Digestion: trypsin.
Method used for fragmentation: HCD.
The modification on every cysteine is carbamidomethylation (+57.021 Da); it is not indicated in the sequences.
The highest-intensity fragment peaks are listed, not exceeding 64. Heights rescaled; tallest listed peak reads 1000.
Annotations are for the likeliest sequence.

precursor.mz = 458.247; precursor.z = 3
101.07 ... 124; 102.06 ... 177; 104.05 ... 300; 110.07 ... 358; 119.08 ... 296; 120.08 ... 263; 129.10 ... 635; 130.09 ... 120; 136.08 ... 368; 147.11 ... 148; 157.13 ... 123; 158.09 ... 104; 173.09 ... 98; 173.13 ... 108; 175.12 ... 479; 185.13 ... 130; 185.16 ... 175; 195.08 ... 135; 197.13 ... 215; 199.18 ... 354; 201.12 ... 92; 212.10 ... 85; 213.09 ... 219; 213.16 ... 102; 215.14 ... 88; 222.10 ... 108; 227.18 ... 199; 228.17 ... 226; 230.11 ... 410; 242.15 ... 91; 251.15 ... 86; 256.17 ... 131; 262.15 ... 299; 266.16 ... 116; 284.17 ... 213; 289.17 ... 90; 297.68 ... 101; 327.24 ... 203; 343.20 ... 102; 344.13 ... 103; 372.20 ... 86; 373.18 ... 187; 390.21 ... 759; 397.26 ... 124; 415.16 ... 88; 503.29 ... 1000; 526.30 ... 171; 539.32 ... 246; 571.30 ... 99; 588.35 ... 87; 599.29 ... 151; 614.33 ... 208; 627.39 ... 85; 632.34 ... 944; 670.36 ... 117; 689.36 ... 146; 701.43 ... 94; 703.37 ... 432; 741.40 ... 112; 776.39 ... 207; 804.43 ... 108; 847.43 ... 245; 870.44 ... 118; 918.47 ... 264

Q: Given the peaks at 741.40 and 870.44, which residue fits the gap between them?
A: The residue mass of glutamate (E) is 129.04, which matches the gap of 129.04.

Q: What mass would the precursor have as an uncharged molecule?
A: 1371.719 Da = 3 × (m/z − 1.00728).

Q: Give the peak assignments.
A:
101.07,Imm-Q
102.06,Imm-E
104.05,Imm-M
158.09,y1-NH3
175.12,y1
197.13,internal VP
213.09,internal PD
228.17,b2
242.15,internal IQ
262.15,y2
327.24,b3
344.13,internal PDM
372.20,y3-H2O
373.18,y3-NH3
390.21,y3
415.16,internal PDMA
503.29,y4
539.32,b5
614.33,y5-H2O
632.34,y5
670.36,b6
703.37,y6
741.40,b7
870.44,b8

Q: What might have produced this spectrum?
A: VKVPDMAEIQSR
Chance of being right: 99%

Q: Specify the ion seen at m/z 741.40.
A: The ion at m/z 741.40 is b7, corresponding to the first 7 residues (VKVPDMA), charge 1+.